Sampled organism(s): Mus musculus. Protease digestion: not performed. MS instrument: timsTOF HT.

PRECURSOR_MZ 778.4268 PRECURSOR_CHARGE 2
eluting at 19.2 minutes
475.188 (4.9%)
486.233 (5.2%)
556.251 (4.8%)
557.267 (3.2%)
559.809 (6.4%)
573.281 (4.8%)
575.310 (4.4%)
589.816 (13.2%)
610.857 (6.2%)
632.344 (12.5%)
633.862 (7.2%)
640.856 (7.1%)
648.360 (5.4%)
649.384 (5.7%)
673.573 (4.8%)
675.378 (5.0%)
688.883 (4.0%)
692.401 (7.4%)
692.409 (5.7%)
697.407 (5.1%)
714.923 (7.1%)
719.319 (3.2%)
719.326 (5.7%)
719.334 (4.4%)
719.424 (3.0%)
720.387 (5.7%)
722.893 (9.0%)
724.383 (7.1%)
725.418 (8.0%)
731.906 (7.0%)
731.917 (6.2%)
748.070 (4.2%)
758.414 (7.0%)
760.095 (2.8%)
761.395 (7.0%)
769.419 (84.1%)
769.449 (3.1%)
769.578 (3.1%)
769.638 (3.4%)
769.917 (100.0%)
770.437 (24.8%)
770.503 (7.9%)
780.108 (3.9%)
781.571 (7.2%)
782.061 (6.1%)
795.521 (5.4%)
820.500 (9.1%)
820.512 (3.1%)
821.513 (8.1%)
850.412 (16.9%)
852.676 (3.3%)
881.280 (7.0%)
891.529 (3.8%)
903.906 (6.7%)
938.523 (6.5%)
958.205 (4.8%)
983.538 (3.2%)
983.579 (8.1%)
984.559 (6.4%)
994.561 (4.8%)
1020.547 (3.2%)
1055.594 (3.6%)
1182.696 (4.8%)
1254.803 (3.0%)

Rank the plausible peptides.
QMNKAYKRLFLSG
Confidence: firm, 99%
Next best: nothing close

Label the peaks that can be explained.
692.41 = y6; 820.50 = y7; 983.58 = y8; 1182.70 = y10; 573.28 = b5; 1020.55 = b8; 640.86 = b10^2+; 675.38 = y6-17; 556.25 = b5-17; 719.32 = b6-17; 632.34 = b10-17^2+; 688.88 = b11-17^2+; 731.91 = b12-18^2+; 769.42 = p-18^2+; 769.92 = p-17^2+

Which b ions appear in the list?
b5, b8 and b10.